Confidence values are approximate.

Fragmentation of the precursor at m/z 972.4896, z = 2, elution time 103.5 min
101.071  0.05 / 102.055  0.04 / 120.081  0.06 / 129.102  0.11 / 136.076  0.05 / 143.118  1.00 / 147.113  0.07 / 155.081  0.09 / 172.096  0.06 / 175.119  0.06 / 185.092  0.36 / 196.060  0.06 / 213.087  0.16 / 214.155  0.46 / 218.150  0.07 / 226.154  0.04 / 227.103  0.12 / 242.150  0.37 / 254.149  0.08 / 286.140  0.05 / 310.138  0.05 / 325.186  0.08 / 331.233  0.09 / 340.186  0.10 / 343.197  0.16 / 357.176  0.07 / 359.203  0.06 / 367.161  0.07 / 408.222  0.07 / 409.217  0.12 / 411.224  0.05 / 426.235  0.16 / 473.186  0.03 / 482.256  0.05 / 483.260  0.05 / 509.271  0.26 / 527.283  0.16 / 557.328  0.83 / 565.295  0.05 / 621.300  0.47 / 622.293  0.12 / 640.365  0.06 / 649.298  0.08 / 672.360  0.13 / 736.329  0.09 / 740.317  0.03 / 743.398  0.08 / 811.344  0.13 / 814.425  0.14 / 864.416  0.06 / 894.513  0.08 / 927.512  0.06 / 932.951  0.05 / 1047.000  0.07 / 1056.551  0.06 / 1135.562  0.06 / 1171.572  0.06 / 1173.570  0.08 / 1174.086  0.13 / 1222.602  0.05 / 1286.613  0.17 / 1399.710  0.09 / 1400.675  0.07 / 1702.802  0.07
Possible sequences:
1) [Carbamidomethyl]-IATTTIDDELAADPELAK - moderate, 70%
2) anything else - very low, 30%
Measured neutral mass: 1942.965 Da
Marked peaks: 102.06 -> immonium E | 129.10 -> y1-H2O | 143.12 -> a1 | 147.11 -> y1 | 185.09 -> int. DP-CO | 213.09 -> int. DP | 214.16 -> a2 | 218.15 -> y2 | 227.10 -> int. PE | 242.15 -> b2 | 325.19 -> b3-H2O | 331.23 -> y3 | 340.19 -> int. PEL | 343.20 -> b3 | 411.22 -> int. PELA | 426.24 -> b4-H2O | 473.19 -> int. IDDE | 527.28 -> b5-H2O | 557.33 -> y5 | 640.37 -> b6-H2O | 672.36 -> y6 | 743.40 -> y7 | 814.43 -> y8 | 927.51 -> y9 | 1056.55 -> y10 | 1171.57 -> y11 | 1286.61 -> y12 | 1399.71 -> y13

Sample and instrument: Sample species: Chlorella vulgaris. Conditions of this sample: material: whole cells; treatment: spark discharge; extract: pellet; time: directly processed. Protease for the digest: trypsin. Acquired on Q Exactive with HCD.